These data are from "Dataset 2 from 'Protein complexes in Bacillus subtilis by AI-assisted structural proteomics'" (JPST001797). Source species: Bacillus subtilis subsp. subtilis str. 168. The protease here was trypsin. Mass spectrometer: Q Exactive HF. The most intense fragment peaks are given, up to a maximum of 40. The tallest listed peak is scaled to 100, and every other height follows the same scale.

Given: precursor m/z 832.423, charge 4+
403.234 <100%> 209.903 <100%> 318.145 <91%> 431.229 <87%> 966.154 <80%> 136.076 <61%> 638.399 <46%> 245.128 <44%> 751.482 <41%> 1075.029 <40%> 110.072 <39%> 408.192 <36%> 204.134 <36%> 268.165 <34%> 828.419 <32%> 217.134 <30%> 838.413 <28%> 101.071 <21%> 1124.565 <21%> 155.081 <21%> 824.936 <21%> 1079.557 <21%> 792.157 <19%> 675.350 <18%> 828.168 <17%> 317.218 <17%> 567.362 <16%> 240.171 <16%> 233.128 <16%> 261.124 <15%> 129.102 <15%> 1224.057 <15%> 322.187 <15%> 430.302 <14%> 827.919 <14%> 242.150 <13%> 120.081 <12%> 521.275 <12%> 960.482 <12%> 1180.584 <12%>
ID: YPGIPFYLQVGNDDVHTTDDQSLIAHLLGK
Est. probability: 90%
Modified residues: none
Intensity explained: 87%
Bonds covered: 14 of 29
From protein: 7-carboxy-7-deazaguanine synthase (queE, O31677)
Location: 180-209
Neutral mass: 3325.663 Da
Residues whose order the peaks leave open: Y1-P2, P5-F6, L8-Q9, G11-V15, H16-L23, G29-K30
Peak assignments:
403.234 <100%>[a4] 209.903 <100%>[unassigned] 318.145 <91%>[b3] 431.229 <87%>[b4] 966.154 <80%>[y26+++] 136.076 <61%>[imm(Y)] 638.399 <46%>[y6] 245.128 <44%>[int(PF)] 751.482 <41%>[y7] 1075.029 <40%>[y20++] 110.072 <39%>[imm(H)] 408.192 <36%>[int(PFY)] 204.134 <36%>[y2] 268.165 <34%>[int(PGI)] 828.419 <32%>[parent-NH3++++ M+1] 217.134 <30%>[int(PF-CO)] 838.413 <28%>[b7] 101.071 <21%>[imm(Q)] 1124.565 <21%>[y21++] 155.081 <21%>[int(PG)] 824.936 <21%>[y15++] 1079.557 <21%>[b9] 792.157 <19%>[unassigned] 675.350 <18%>[b6] 828.168 <17%>[parent-NH3++++] 317.218 <17%>[y3] 567.362 <16%>[y5] 240.171 <16%>[unassigned] 233.128 <16%>[a2] 261.124 <15%>[b2] 129.102 <15%>[y1-H2O] 1224.057 <15%>[unassigned] 322.187 <15%>[int(IAH)] 430.302 <14%>[y4] 827.919 <14%>[parent-H2O++++] 242.150 <13%>[int(LQ)] 120.081 <12%>[imm(F)] 521.275 <12%>[int(IPFY)] 960.482 <12%>[unassigned] 1180.584 <12%>[unassigned]